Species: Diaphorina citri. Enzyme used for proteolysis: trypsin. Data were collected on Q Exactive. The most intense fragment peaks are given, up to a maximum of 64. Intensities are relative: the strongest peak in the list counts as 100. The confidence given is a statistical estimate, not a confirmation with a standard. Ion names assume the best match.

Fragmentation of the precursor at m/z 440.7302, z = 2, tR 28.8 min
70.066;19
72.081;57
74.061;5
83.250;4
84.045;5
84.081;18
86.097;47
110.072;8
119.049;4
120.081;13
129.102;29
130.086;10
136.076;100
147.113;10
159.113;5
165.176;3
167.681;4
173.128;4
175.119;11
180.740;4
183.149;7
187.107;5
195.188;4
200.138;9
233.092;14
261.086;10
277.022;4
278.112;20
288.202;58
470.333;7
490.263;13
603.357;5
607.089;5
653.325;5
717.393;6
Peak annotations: 175.119 (y1 +R), 288.202 (y2 +I), 490.263 (y4 +SD), 603.357 (y5 +I), 717.393 (y6 +N), 278.112 (b2 +YN), 261.086 (b2-NH3), 86.097 (Imm-L/I), 136.076 (Imm-Y)
Candidates:
1) YNISDIR	98%
Theoretical neutral mass: 879.4450 Da; Precursor mass error: +0.9 ppm; Bond coverage: 5 of 6; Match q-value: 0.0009; Precursor neutral mass: 879.446 Da; Residues whose order the peaks leave open: S4-D5